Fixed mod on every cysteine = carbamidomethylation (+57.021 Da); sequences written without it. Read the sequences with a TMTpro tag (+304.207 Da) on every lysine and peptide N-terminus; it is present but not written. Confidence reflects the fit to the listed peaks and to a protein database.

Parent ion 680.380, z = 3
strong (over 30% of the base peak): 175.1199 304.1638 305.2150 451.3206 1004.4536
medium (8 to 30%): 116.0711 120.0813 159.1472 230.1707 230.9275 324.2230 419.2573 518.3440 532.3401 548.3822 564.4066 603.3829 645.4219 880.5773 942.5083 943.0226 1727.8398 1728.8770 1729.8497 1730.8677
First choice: NLAKPMGAQTDER - 99%
Modifications: only the fixed ones
Bonds covered: 6 of 12
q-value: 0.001
Source protein: WD repeat and FYVE domain-containing protein 3 (Wdfy3, Q6VNB8)
Protein positions: 2733-2745
Species: Mus musculus
Neutral mass: 2038.118 Da
Assigned peaks: 175.1199 (y1); 304.1638 (y2); 305.2150 (whole tag); 419.2573 (b1); 518.3440 (b4++); 532.3401 (b2); 603.3829 (b3); 1004.4536 (y9)

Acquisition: This sample is of Mus musculus origin. Sample details: material: medial prefrontal cortex. The proteins underwent trypsin digestion. The measurements were made on Orbitrap Fusion Lumos.